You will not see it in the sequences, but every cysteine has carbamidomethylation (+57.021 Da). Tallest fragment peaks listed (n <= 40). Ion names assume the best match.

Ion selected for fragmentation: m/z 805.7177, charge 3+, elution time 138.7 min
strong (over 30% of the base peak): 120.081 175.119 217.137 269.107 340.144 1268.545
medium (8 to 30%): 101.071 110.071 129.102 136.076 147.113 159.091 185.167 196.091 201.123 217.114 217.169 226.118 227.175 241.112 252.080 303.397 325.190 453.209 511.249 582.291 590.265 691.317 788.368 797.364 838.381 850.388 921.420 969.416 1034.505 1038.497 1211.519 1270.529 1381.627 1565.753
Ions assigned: 175.119 is y1+ +R | 453.209 is y3+ +YD | 590.265 is y4+ +H | 691.317 is y5+ +T | 838.381 is y6+ +F | 969.416 is y7+ +M | 1211.519 is y9+ +NQ | 1268.545 is y10+ +G | 1381.627 is y11+ +L | 1565.753 is y13+ +AI | 1038.497 is y18++ | 269.107 is b2+ +MH | 340.144 is b3+ +A | 850.388 is b8+ | 921.420 is b9+ +A | 1034.505 is b10+ +I | 241.112 is a2+ | 226.118 is int PQ | 227.175 is int IL | 511.249 is int PQVAD | 101.071 is imm(Q) | 110.071 is imm(H) | 120.081 is imm(F) | 136.076 is imm(Y)
Leading candidate: MHAPQVADAILGNQMFTHYDR [0.99]
Chemical formula: C105H159N31O31S2 | Error: +2.2 ppm | Cleavages seen: 13 of 20 | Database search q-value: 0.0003 | From protein: Clathrin heavy chain 1 (CLTC, Q00610) | Organism: Homo sapiens | Neutral mass: 2414.131 Da

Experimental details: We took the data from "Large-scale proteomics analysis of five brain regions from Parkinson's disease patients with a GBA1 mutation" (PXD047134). Sample species: Homo sapiens. Non-targeted proteomics of post-mortem brain tissue from Parkinson's disease patients with a GBA1 mutation, idiopathic Parkinson's disease patients and matched controls. The study asks how protein levels and pathways differ between these groups across five brain regions. The sample was digested using trypsin. The peptide ions were fragmented by HCD; the mass spectrometer was Q Exactive HF.